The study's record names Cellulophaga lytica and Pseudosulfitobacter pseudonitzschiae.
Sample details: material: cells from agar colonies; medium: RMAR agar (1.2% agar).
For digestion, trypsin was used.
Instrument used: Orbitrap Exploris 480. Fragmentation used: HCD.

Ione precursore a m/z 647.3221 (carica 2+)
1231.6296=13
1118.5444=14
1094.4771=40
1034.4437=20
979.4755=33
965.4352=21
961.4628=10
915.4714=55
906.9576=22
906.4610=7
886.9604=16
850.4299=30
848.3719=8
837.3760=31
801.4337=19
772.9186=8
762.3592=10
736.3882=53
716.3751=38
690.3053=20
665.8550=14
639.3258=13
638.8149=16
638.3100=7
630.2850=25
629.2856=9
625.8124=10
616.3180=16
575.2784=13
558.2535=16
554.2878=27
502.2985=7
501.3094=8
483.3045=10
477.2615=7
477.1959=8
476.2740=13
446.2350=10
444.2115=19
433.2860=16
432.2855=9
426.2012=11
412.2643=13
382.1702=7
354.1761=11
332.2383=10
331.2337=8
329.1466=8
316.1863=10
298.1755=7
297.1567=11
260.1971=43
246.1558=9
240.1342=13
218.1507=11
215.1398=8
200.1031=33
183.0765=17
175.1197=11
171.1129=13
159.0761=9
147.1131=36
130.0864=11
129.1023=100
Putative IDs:
#1 GEKENPYTDLK (prob. 99%)
Modifications: none; Elemental formula: C56H88N14O21; Theoretical neutral mass: 1292.6248 Da; Precursor error: +3.7 ppm; Bond coverage: 7 of 10; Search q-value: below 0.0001; Order not fixed by the main ion series: G1-E2, P6-Y7, T8-D9
Ion assignments: 147.1131 -> y1; 260.1971 -> y2; 476.2740 -> y4; 736.3882 -> y6; 850.4299 -> y7; 979.4755 -> y8; 554.2878 -> y9²⁺; 444.2115 -> b4; 558.2535 -> b5; 1034.4437 -> b9; 129.1023 -> y1-H2O; 130.0864 -> y1-NH3; 961.4628 -> y8-H2O; 297.1567 -> b3-H2O; 426.2012 -> b4-H2O; 159.0761 -> a2; 638.3100 -> prec-H2O²⁺; 477.1959 -> int. PYTD
Probable second peptide in the scan: AQEQFDEAEAR, charge 2, m/z 647.29; its peaks: 175.1197 -> y1; 200.1031 -> b2; 246.1558 -> y2; 329.1466 -> b3; 446.2350 -> y4; 575.2784 -> y5; 690.3053 -> y6; 837.3760 -> y7; 965.4352 -> y8; 1094.4771 -> y9